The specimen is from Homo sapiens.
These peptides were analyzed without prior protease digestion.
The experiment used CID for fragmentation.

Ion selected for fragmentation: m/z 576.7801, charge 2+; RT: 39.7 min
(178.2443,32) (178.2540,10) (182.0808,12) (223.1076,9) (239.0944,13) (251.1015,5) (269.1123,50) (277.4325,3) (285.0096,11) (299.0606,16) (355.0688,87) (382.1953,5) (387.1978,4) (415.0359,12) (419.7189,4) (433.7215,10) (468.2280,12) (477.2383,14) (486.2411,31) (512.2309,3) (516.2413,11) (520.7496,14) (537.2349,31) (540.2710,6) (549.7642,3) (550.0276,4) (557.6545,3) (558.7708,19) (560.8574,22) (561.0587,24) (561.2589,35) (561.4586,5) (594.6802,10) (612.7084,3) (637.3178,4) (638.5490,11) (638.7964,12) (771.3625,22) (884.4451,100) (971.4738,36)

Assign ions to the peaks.
182.08 → y1 +Y
269.11 → y2 +S
382.20 → y3 +L
637.32 → y6 +GPT
387.20 → b3 +RTE
516.24 → b4 +E
771.36 → b7 +GPT
884.45 → b8 +L
971.47 → b9 +S
486.24 → b9++
251.10 → y2-H2O
433.72 → b8-H2O++
477.24 → b9-H2O++

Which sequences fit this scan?
RTEEGPTLSY
Assignment confidence: firm, 99%

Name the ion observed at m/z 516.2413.
The ion observed at m/z 516.2413 is b4. It represents the first 4 residues (RTEE), charge 1+.

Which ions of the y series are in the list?
y1, y2, y3 and y6.

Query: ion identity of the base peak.
You are looking at b8 at m/z 884.4451, which corresponds to the first 8 residues (RTEEGPTL), charge 1+.